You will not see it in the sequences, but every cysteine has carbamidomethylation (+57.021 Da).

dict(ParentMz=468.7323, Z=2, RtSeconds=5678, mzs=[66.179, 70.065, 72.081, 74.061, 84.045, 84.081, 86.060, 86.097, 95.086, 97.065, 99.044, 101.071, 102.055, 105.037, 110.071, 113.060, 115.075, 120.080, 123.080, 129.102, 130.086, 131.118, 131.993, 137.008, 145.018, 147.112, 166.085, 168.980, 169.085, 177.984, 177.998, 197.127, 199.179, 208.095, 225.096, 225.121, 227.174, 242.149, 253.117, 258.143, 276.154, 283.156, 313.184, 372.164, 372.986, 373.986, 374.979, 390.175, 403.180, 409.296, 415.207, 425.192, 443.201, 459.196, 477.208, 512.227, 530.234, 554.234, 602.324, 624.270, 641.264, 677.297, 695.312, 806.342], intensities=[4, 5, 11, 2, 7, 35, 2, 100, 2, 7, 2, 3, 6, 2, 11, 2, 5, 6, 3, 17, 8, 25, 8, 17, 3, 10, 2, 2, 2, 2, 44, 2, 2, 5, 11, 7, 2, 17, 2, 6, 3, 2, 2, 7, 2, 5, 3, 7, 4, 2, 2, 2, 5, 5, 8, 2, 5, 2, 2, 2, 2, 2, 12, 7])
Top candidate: LQAFSHSF
Certainty: 99%
Competing matches: none close
Calculated monoisotopic mass: 935.4501 Da | Bonds covered: 6 of 7 | Termini: one end was not made by the enzyme
Explained peaks: 84.045 = imm Q-NH3; 86.097 = imm L/I; 101.071 = imm Q; 110.071 = imm H; 120.080 = imm F; 166.085 = y1; 225.121 = b2-NH3; 242.149 = b2; 253.117 = y2; 313.184 = b3; 372.164 = y3-H2O; 390.175 = y3; 403.180 = y7-H2O++; 443.201 = AFSH internal; 459.196 = y4-H2O; 477.208 = y4; 624.270 = y5; 677.297 = y6-H2O; 695.312 = y6; 806.342 = y7-NH3

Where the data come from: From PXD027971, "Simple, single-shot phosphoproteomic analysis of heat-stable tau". Organisms in this study: Macaca mulatta and Rattus norvegicus. Recorded for this sample: material: dorsolateral prefrontal cortex; time: 7 years of age; age group: young; extract: heat-stable fraction, total lysate (unenriched). Protease used: trypsin. Acquired on Q Exactive.